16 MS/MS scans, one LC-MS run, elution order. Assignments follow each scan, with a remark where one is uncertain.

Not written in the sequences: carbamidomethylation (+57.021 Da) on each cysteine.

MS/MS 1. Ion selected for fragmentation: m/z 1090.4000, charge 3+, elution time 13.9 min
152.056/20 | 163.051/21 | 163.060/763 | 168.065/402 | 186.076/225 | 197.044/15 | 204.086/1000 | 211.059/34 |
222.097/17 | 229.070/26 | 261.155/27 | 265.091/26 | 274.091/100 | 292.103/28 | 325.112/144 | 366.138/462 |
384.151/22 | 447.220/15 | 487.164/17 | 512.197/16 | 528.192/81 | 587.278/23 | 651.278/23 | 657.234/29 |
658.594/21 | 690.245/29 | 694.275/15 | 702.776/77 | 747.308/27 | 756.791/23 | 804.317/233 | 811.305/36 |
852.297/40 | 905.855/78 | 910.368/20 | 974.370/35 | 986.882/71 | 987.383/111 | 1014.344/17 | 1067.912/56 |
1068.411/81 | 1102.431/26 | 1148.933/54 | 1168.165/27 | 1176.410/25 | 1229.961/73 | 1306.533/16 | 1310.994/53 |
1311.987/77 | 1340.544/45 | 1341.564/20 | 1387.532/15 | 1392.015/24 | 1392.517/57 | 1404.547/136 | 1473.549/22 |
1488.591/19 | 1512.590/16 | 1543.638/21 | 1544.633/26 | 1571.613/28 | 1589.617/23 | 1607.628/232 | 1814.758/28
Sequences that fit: {"NSTGAYCGM(ox)GENK plus an N-glycan near 1865 Da; its composition is open": 0.90}
Precursor neutral mass: 3268.178 Da
Assigned peaks:
168.07 → HexNAc-2H2O oxonium
186.08 → HexNAc-H2O oxonium
204.09 → HexNAc oxonium
261.16 → y2
366.14 → HexHexNAc oxonium
447.22 → y4
528.19 → Hex2HexNAc oxonium
587.28 → y6-CH4SO
651.28 → y6
702.78 → Y0 2+
747.31 → y7-CH4SO
804.32 → Y1 2+
811.31 → b8
905.86 → Y2 2+
910.37 → y8-CH4SO
974.37 → y8
986.88 → Y3 2+
987.38 → Y3 2+ M+1
1067.91 → Y4 2+
1068.41 → Y4 2+ M+1
1102.43 → y10
1148.93 → Y5 2+
1404.55 → Y0
1607.63 → Y1

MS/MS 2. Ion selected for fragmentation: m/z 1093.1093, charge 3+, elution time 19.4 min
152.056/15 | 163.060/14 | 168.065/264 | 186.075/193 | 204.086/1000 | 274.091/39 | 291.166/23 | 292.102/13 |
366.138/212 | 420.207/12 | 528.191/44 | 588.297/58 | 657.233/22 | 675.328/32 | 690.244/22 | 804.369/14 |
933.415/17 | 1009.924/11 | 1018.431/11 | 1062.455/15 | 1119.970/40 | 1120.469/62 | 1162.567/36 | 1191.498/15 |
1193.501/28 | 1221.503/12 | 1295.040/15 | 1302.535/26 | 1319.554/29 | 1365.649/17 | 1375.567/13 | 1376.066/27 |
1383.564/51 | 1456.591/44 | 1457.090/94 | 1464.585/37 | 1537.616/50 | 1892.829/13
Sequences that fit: {"ENGTDTVQEEEESPAEGSK carrying about 1241 Da of N-glycan of unsettled composition": 0.90}
Precursor neutral mass: 3276.306 Da
Assigned peaks:
168.07 → HexNAc-2H2O oxonium
186.08 → HexNAc-H2O oxonium
204.09 → HexNAc oxonium
291.17 → y3
366.14 → HexHexNAc oxonium
420.21 → y4
528.19 → Hex2HexNAc oxonium
588.30 → y6
675.33 → y7
804.37 → y8
933.42 → y9
1018.43 → Y0 2+
1062.46 → y10
1119.97 → Y1 2+
1120.47 → Y1 2+ M+1
1191.50 → y11
1221.50 → Y2 2+
1302.54 → y12-NH3
1319.55 → y12
1383.56 → Y4 2+
1464.59 → Y5 2+

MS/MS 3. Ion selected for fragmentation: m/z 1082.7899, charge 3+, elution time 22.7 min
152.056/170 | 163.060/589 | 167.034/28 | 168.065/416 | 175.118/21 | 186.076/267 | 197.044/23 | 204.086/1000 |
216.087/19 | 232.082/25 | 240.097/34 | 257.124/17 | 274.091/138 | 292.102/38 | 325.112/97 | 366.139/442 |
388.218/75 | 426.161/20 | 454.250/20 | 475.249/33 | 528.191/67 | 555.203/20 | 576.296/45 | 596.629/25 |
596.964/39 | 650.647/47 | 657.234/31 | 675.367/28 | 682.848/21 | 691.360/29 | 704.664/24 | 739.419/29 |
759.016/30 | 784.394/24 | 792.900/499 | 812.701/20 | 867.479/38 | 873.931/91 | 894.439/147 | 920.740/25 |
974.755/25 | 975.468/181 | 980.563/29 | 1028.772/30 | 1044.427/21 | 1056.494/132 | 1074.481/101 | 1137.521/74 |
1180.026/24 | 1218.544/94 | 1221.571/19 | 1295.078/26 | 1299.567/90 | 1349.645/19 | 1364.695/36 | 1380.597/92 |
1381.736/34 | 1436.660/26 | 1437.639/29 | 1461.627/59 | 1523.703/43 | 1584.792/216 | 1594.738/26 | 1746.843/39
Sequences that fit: {"DNATLQATLHAAR carrying about 1865 Da of N-glycan of unsettled composition": 0.90}
Precursor neutral mass: 3245.348 Da
Assigned peaks:
168.07 → HexNAc-2H2O oxonium
175.12 → y1
186.08 → HexNAc-H2O oxonium
204.09 → HexNAc oxonium
366.14 → HexHexNAc oxonium
454.25 → y4
528.19 → Hex2HexNAc oxonium
596.63 → Y2 3+
596.96 → Y2 3+ M+1
650.65 → Y3 3+
691.36 → Y0 2+
704.66 → Y4 3+
739.42 → y7
792.90 → Y1 2+
867.48 → y8
894.44 → Y2 2+
975.47 → Y3 2+
980.56 → y9
1056.49 → Y4 2+
1137.52 → Y5 2+
1584.79 → Y1

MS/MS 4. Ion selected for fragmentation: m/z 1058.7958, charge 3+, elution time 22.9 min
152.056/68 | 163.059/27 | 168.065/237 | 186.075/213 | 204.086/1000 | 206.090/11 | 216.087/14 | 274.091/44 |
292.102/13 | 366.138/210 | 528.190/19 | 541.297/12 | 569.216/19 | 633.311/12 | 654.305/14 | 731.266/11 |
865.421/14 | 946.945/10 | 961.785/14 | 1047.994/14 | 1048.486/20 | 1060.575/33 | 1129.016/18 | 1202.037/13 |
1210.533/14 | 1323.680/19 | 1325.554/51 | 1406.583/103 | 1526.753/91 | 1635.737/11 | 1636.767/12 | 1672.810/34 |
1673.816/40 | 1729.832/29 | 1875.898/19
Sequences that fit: unidentified
Precursor neutral mass: 3173.366 Da

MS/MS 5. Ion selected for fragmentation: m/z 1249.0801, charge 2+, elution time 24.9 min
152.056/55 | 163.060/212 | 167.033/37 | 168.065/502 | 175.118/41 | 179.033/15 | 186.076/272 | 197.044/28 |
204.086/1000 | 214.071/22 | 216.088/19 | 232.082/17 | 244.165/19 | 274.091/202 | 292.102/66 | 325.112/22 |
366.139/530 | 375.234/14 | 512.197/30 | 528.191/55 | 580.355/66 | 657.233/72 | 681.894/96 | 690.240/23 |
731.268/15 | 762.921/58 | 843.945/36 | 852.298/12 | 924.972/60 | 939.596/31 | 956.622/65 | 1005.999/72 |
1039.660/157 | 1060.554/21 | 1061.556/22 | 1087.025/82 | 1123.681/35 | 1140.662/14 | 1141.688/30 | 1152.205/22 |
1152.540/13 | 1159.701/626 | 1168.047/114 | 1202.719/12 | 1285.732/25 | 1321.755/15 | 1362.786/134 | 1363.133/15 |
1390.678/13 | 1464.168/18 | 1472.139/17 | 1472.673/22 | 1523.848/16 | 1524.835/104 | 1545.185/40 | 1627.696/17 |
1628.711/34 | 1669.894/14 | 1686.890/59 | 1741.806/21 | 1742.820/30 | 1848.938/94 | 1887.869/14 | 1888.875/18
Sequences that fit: {"KLLNLTVR carrying about 1541 Da of N-glycan of unsettled composition": 0.90}
Precursor neutral mass: 2496.146 Da
Assigned peaks:
168.07 → HexNAc-2H2O oxonium
175.12 → y1
186.08 → HexNAc-H2O oxonium
204.09 → HexNAc oxonium
366.14 → HexHexNAc oxonium
375.23 → y3
528.19 → Hex2HexNAc oxonium
580.36 → Y1 2+
681.89 → Y2 2+
762.92 → Y3 2+
843.95 → Y4 2+
924.97 → Y5 2+
956.62 → Y0
1159.70 → Y1
1362.79 → Y2
1524.84 → Y3
1686.89 → Y4
1848.94 → Y5

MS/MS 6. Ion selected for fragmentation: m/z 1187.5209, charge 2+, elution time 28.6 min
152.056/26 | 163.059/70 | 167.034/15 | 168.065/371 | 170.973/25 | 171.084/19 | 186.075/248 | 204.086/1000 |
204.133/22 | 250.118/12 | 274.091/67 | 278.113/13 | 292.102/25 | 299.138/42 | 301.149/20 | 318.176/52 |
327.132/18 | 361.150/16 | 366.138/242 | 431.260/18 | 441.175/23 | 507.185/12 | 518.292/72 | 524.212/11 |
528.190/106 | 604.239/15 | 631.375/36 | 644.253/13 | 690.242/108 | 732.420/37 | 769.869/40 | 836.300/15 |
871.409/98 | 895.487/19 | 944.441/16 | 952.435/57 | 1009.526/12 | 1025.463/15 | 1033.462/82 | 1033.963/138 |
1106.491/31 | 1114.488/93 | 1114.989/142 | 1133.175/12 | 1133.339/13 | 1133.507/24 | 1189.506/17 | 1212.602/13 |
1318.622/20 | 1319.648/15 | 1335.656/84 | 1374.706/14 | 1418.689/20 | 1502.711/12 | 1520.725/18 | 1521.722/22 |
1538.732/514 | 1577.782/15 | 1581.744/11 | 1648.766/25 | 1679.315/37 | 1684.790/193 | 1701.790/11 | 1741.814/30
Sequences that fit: {"YYNYTLSINGK plus an N-glycan near 1038 Da; its composition is open": 0.90}
Precursor neutral mass: 2373.027 Da
Assigned peaks:
168.07 → HexNAc-2H2O oxonium
186.08 → HexNAc-H2O oxonium
204.09 → HexNAc oxonium
204.13 → y2
250.12 → int(YN-CO)
278.11 → int(YN)
299.14 → a2
301.15 → y3-NH3
318.18 → y3
327.13 → b2
366.14 → HexHexNAc oxonium
431.26 → y4
441.18 → b3
518.29 → y5
528.19 → Hex2HexNAc oxonium
604.24 → b4
631.38 → y6
732.42 → y7
769.87 → Y1 2+
871.41 → Y2 2+
895.49 → y8
944.44 → Y2+Fuc 2+
952.44 → Y3 2+
1009.53 → y9
1033.46 → Y4 2+
1033.96 → Y4 2+ M+1
1114.49 → Y5 2+
1114.99 → Y5 2+ M+1
1335.66 → Y0
1538.73 → Y1
1684.79 → Y1+Fuc
1741.81 → Y2

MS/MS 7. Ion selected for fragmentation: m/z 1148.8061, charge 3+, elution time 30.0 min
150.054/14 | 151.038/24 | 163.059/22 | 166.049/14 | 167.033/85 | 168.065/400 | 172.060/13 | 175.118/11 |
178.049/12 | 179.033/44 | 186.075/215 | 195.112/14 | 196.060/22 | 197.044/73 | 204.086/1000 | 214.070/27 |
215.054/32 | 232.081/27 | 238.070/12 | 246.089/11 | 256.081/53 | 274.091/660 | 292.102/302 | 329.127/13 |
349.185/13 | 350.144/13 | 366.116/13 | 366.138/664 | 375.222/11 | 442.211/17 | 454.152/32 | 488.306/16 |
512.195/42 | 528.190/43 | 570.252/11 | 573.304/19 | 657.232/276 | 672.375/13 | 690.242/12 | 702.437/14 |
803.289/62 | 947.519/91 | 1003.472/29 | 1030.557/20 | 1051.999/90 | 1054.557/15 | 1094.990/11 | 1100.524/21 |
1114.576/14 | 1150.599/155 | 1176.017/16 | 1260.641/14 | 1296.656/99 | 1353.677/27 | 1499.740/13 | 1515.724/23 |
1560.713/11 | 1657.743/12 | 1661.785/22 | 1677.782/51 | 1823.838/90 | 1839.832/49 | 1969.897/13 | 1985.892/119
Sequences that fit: {"NMTLLVEK with an N-glycan of about 2497 Da, composition not settled": 0.90}
Precursor neutral mass: 3443.396 Da
Assigned peaks:
168.07 → HexNAc-2H2O oxonium
186.08 → HexNAc-H2O oxonium
204.09 → HexNAc oxonium
246.09 → b2
274.09 → NeuAc-H2O oxonium
292.10 → NeuAc oxonium
329.13 → b3-H2O
366.14 → HexHexNAc oxonium
375.22 → y3
442.21 → b4-H2O
488.31 → y4
512.20 → HexHexNAcFuc oxonium
528.19 → Hex2HexNAc oxonium
573.30 → b5
657.23 → HexHexNAcNeuAc oxonium
672.38 → b6
702.44 → y6
947.52 → Y0
1150.60 → Y1
1296.66 → Y1+Fuc
1353.68 → Y2
1499.74 → Y2+Fuc
1515.72 → Y3
1677.78 → Y4
1839.83 → Y5

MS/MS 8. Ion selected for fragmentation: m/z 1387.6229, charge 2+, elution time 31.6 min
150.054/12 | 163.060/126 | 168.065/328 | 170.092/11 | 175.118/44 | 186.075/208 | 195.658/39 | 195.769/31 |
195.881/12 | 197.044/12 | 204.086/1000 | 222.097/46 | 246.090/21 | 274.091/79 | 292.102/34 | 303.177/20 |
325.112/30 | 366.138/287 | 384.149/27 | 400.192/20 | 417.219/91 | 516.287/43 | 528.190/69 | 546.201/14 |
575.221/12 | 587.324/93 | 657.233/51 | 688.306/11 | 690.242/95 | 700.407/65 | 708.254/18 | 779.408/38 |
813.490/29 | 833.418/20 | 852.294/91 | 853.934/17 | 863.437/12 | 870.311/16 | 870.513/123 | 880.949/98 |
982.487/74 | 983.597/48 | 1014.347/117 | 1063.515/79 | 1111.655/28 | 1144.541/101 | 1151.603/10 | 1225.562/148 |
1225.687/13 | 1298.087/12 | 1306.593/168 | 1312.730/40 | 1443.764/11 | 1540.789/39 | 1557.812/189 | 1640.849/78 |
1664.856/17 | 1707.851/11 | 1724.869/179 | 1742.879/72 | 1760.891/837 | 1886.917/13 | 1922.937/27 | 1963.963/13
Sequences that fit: {"NMSNQLGLLAVNQR plus an N-glycan near 1216 Da; its composition is open": 0.90}
Precursor neutral mass: 2773.231 Da
Assigned peaks:
168.07 → HexNAc-2H2O oxonium
175.12 → y1
186.08 → HexNAc-H2O oxonium
204.09 → HexNAc oxonium
246.09 → b2
303.18 → y2
366.14 → HexHexNAc oxonium
400.19 → y3-NH3
417.22 → y3
516.29 → y4
528.19 → Hex2HexNAc oxonium
575.22 → b5
587.32 → y5
688.31 → b6
700.41 → y6
779.41 → Y0 2+
813.49 → y7
870.51 → y8
880.95 → Y1 2+
982.49 → Y2 2+
983.60 → y9
1063.52 → Y3 2+
1111.66 → y10
1144.54 → Y4 2+
1225.56 → Y5 2+
1225.69 → y11
1312.73 → y12
1443.76 → y13
1557.81 → Y0
1760.89 → Y1
1963.96 → Y2

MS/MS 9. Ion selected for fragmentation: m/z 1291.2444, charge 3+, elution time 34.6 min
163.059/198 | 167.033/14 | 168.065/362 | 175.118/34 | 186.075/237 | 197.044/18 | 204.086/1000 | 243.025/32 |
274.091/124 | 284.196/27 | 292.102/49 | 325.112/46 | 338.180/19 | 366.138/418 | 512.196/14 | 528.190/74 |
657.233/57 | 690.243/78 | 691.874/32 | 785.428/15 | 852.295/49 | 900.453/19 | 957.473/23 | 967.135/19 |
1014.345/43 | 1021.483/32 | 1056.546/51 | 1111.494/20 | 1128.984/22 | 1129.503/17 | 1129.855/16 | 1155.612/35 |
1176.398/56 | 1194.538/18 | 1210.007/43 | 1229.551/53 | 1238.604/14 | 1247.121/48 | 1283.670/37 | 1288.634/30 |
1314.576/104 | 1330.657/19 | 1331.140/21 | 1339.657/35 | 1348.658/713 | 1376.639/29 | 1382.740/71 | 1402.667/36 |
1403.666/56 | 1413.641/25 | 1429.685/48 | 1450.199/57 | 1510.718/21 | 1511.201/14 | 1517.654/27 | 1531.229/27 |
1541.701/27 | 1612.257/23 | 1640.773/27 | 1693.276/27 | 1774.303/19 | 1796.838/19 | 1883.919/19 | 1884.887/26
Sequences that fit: {"GLLYAASHSGVVQVPMANCSLYR, glycosylated (about 1378 Da of glycan, composition uncertain)": 0.90}
Precursor neutral mass: 3870.711 Da
Assigned peaks:
168.07 → HexNAc-2H2O oxonium
175.12 → y1
186.08 → HexNAc-H2O oxonium
204.09 → HexNAc oxonium
284.20 → b3
338.18 → y2
366.14 → HexHexNAc oxonium
528.19 → Hex2HexNAc oxonium
691.87 → b14 2+
900.45 → b9
957.47 → b10
967.14 → Y2 3+
1056.55 → b11
1111.49 → y9
1155.61 → b12
1247.12 → Y0 2+
1283.67 → b13
1348.66 → Y1 2+
1382.74 → b14
1450.20 → Y2 2+
1531.23 → Y3 2+
1612.26 → Y4 2+
1693.28 → Y5 2+

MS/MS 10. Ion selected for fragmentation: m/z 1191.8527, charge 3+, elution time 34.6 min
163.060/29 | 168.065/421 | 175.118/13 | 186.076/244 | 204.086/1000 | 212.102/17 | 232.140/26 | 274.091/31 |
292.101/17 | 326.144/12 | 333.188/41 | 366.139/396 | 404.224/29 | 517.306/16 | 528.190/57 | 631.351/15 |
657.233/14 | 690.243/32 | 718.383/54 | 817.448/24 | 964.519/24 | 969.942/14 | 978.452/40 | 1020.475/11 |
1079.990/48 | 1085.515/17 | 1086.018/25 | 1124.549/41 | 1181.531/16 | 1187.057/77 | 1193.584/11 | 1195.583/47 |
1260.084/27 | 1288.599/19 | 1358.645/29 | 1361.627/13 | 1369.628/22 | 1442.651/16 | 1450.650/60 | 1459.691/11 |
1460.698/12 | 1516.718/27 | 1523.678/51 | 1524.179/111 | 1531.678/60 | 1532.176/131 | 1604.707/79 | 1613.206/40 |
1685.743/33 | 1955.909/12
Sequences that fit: {"ITPNNNGTYACFVSNLATGR plus an N-glycan near 1404 Da; its composition is open": 0.90}
Precursor neutral mass: 3572.536 Da
Assigned peaks:
168.07 → HexNAc-2H2O oxonium
175.12 → y1
186.08 → HexNAc-H2O oxonium
204.09 → HexNAc oxonium
212.10 → int(PN)
232.14 → y2
326.14 → int(PNN)
333.19 → y3
366.14 → HexHexNAc oxonium
404.22 → y4
517.31 → y5
528.19 → Hex2HexNAc oxonium
631.35 → y6
718.38 → y7
817.45 → y8
964.52 → y9
969.94 → y18-NH3 2+
978.45 → y18 2+
1085.52 → Y0 2+
1086.02 → Y0 2+ M+1
1124.55 → y10
1187.06 → Y1 2+
1195.58 → y11
1260.08 → Y1+Fuc 2+
1288.60 → Y2 2+
1358.65 → y12
1361.63 → Y2+Fuc 2+
1369.63 → Y3 2+
1450.65 → Y4 2+
1459.69 → y13
1460.70 → y13 M+1
1516.72 → y14
1531.68 → Y5 2+
1532.18 → Y5 2+ M+1
1955.91 → y18

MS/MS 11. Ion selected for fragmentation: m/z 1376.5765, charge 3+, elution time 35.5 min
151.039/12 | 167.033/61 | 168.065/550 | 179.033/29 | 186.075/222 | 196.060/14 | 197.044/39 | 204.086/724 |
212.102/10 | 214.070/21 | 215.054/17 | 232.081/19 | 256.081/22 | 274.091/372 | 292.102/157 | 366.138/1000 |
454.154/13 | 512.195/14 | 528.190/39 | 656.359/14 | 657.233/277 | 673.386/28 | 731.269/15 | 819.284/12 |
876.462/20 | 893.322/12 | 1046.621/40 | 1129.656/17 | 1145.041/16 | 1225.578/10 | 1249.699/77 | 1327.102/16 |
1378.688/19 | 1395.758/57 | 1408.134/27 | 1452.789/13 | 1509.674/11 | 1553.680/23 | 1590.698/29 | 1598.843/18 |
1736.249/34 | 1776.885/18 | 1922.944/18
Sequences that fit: not identified
Precursor neutral mass: 4126.708 Da

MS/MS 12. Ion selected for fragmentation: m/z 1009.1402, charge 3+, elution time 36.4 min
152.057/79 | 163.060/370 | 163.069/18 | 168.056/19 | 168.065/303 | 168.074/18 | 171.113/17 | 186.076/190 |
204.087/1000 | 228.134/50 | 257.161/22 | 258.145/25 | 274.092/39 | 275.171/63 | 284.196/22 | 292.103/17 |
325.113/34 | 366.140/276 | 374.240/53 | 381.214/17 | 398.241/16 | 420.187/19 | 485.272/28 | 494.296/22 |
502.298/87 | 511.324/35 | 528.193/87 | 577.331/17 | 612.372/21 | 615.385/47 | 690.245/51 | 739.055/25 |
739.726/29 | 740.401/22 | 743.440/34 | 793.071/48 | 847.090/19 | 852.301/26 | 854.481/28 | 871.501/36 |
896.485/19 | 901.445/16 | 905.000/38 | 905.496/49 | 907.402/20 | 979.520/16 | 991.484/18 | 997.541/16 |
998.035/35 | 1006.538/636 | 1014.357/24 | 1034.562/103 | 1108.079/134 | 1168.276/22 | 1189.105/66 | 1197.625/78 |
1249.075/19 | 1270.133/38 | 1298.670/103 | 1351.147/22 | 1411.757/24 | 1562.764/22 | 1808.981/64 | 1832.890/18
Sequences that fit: {"GLLNLTYYQQIQVQK plus an N-glycan near 1216 Da; its composition is open": 0.90}
Precursor neutral mass: 3024.399 Da
Assigned peaks:
168.07 → HexNAc-2H2O oxonium
171.11 → b2
186.08 → HexNAc-H2O oxonium
204.09 → HexNAc oxonium
228.13 → int(LN)
257.16 → y2-H2O
258.15 → y2-NH3
275.17 → y2
284.20 → b3
366.14 → HexHexNAc oxonium
374.24 → y3
381.21 → b4-NH3
398.24 → b4
420.19 → int(YQQ)
485.27 → y4-NH3
494.30 → b5-NH3
502.30 → y4
511.32 → b5
528.19 → Hex2HexNAc oxonium
612.37 → b6
615.39 → y5
739.06 → Y2 3+
743.44 → y6
793.07 → Y3 3+
847.09 → Y4 3+
871.50 → y7
905.00 → Y0 2+
905.50 → Y0 2+ M+1
1006.54 → Y1 2+
1034.56 → y8
1108.08 → Y2 2+
1189.11 → Y3 2+
1197.63 → y9
1270.13 → Y4 2+
1298.67 → y10
1351.15 → Y5 2+
1411.76 → y11
1808.98 → Y0

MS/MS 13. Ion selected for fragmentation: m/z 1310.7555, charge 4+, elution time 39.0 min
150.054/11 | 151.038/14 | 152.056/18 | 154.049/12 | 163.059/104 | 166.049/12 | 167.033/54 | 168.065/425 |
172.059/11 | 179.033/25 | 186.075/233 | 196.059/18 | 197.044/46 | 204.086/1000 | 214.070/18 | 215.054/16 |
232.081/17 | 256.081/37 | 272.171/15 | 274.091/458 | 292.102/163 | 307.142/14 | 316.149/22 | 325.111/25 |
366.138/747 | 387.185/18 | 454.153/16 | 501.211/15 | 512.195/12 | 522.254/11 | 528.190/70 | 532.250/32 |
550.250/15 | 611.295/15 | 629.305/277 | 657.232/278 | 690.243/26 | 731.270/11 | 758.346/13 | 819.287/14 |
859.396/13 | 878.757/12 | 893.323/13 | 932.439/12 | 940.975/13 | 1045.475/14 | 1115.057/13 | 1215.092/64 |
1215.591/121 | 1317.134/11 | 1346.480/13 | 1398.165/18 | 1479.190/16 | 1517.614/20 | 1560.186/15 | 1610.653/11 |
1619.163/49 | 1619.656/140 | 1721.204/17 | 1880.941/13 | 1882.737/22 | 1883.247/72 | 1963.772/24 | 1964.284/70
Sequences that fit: {"SPYEMFGDEEVM(ox)CLNGNWTEPPQCK plus an N-glycan near 2206 Da; its composition is open": 0.90}
Precursor neutral mass: 5238.993 Da
Assigned peaks:
168.07 → HexNAc-2H2O oxonium
186.08 → HexNAc-H2O oxonium
204.09 → HexNAc oxonium
274.09 → NeuAc-H2O oxonium
292.10 → NeuAc oxonium
307.14 → y2
366.14 → HexHexNAc oxonium
512.20 → HexHexNAcFuc oxonium
528.19 → Hex2HexNAc oxonium
532.25 → y4
629.31 → y5
657.23 → HexHexNAcNeuAc oxonium
758.35 → y6
859.40 → y7
1045.48 → y8
1517.61 → Y0 2+
1619.16 → Y1 2+
1619.66 → Y1 2+ M+1
1882.74 → Y4 2+
1883.25 → Y4 2+ M+1
1963.77 → Y5 2+
1964.28 → Y5 2+ M+1

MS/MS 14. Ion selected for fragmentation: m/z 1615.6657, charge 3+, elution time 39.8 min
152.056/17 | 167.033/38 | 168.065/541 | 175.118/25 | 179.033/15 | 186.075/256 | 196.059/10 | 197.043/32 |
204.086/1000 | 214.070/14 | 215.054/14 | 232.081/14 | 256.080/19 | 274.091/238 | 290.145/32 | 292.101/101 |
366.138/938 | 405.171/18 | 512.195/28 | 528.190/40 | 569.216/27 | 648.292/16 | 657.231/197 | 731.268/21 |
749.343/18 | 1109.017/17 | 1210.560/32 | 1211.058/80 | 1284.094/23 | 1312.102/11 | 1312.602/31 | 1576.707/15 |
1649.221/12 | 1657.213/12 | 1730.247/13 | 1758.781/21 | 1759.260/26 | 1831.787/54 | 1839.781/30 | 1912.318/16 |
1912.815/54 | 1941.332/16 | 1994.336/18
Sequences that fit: {"SLGSGGSVSQLFSN(HexNAc6Hex6Fuc1NeuAc1)FTGSVDDR": 0.90}
Elemental formula: C194H310N34O108; Calculated monoisotopic mass: 4843.9811 Da; Share of listed intensity explained: 87%; Precursor neutral mass: 4843.975 Da; Order not shown by the fragments: S1-F15, G17-V19
Assigned peaks:
168.07 → HexNAc-2H2O oxonium
175.12 → y1
186.08 → HexNAc-H2O oxonium
204.09 → HexNAc oxonium
274.09 → NeuAc-H2O oxonium
290.15 → y2
292.10 → NeuAc oxonium
366.14 → HexHexNAc oxonium
405.17 → y3
512.20 → HexHexNAcFuc oxonium
528.19 → Hex2HexNAc oxonium
648.29 → y6
657.23 → HexHexNAcNeuAc oxonium
749.34 → y7
1109.02 → Y0 2+
1210.56 → Y1 2+
1211.06 → Y1 2+ M+1
1312.10 → Y2 2+
1312.60 → Y2 2+ M+1

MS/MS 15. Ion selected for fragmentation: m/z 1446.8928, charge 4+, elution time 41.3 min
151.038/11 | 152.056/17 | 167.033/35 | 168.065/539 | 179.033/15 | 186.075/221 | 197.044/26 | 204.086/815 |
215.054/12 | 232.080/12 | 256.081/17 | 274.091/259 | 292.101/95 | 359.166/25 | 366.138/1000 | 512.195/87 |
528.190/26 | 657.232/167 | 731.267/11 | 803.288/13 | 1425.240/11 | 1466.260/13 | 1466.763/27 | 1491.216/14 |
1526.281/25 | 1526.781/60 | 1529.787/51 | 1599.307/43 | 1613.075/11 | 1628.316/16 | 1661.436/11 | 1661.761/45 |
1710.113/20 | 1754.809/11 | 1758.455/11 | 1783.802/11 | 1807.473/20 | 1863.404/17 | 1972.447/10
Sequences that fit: unassigned
Precursor neutral mass: 5783.542 Da

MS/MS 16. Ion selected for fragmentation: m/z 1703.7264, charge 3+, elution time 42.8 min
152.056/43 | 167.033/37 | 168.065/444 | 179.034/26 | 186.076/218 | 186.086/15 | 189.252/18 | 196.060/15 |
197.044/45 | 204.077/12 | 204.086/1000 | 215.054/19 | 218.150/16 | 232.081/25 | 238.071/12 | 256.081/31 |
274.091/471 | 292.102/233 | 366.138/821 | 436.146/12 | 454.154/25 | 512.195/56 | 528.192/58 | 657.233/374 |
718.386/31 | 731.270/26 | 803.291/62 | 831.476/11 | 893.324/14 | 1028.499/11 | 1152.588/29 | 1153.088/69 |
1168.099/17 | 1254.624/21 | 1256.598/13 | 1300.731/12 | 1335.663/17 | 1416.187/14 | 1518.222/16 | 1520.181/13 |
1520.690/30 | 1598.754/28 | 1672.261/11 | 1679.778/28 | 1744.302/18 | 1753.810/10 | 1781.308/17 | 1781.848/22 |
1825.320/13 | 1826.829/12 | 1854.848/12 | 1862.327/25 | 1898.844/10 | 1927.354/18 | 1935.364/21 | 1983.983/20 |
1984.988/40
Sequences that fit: {"VLSN(HexNAc5Hex6Fuc1NeuAc3)NSDANLELINTWVAK via the M+1 peak": 0.90}
Elemental formula: C207H335N33O114; Calculated monoisotopic mass: 5107.1431 Da; Share of listed intensity explained: 83%; Precursor neutral mass: 5108.157 Da (M+1 peak); Order not shown by the fragments: V1-A8, N9-L10, E11-L12, N14-V17, A18-K19
Assigned peaks:
168.07 → HexNAc-2H2O oxonium
186.08 → HexNAc-H2O oxonium
186.09 → int(AN)
204.09 → HexNAc oxonium
218.15 → y2
274.09 → NeuAc-H2O oxonium
292.10 → NeuAc oxonium
366.14 → HexHexNAc oxonium
512.20 → HexHexNAcFuc oxonium
528.19 → Hex2HexNAc oxonium
657.23 → HexHexNAcNeuAc oxonium
718.39 → y6
831.48 → y7
1028.50 → b10
1152.59 → Y1 2+
1153.09 → Y1 2+ M+1
1300.73 → y11
1416.19 → Y4 2+
1984.99 → y18-NH3

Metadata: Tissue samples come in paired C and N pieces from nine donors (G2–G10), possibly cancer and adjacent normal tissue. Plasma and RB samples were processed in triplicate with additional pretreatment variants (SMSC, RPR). Proteins digested either in solution (ISD) or by protein aggregation capture (PAC); optional plasma pretreatments coded SMSC and RPR; LC-MS/MS proteomics. Cleavage enzyme: trypsin. Tandem mass spectra were obtained by HCD.